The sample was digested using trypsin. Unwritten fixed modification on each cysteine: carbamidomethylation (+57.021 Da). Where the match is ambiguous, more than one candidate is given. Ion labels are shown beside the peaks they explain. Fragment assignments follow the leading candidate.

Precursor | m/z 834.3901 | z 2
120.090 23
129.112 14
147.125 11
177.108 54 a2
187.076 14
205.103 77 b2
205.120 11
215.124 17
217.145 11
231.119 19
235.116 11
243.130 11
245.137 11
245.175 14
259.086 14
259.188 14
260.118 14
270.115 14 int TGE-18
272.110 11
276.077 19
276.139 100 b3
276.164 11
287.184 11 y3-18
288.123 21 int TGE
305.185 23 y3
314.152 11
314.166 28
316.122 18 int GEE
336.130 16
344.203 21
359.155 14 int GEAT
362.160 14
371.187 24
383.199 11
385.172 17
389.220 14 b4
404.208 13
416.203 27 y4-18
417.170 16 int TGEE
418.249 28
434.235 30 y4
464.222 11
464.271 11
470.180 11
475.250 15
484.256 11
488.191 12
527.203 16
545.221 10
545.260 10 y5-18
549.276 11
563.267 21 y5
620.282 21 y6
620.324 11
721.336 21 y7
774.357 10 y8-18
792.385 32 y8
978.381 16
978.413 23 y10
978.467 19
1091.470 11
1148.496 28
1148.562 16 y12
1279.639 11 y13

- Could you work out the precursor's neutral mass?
  A neutral mass of 1666.766 Da follows from (m/z − 1.00728) × 2.

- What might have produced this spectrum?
  GFALMGIGEATGEESAK - 99%

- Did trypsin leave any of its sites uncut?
  Missed cleavages: none.

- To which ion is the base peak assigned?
  Peak m/z 276.139 -> b3: the first 3 residues (GFA), charge 1+.